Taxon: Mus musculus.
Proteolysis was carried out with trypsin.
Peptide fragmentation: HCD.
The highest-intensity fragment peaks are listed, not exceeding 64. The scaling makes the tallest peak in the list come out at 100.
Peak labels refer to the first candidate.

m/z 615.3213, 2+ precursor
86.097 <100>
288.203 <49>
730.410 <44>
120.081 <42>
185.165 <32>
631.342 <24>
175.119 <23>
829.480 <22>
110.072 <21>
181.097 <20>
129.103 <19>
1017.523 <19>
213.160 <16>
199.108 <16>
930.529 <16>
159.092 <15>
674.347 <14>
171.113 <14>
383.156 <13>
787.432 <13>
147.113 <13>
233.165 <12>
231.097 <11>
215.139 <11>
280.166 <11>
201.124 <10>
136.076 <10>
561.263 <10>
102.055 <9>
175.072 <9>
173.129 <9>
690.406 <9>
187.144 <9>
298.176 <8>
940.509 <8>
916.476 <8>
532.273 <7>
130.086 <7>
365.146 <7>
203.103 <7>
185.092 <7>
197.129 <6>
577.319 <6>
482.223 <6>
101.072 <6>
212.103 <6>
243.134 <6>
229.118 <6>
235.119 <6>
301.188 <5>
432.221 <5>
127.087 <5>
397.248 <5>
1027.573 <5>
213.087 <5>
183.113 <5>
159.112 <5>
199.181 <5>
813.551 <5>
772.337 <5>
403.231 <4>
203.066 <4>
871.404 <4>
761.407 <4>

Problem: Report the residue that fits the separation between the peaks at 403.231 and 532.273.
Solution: The match is glutamate (E): gap 129.042, residue mass 129.043.

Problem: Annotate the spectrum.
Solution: 175.119 = y1 | 288.203 = y2 | 403.231 = y3 | 532.273 = y4 | 631.342 = y5 | 730.410 = y6 | 829.480 = y7 | 930.529 = y8 | 1027.573 = y9 | 203.066 = b2 | 383.156 = b4-H2O | 482.223 = b5-H2O | 175.072 = a2 | 280.166 = internal PTV-H2O | 298.176 = internal PTV | 397.248 = internal PTVV | 86.097 = L/I immonium | 102.055 = E immonium

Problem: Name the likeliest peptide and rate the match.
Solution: DSPTVVVEDLR (very strong, 99%)
Probable co-eluting peptide: VLTELLEQER/2 at m/z 615.34, with 213.160 = b2 | 432.221 = y3 | 561.263 = y4 | 674.347 = y5 | 787.432 = y6 | 916.476 = y7 | 1017.523 = y8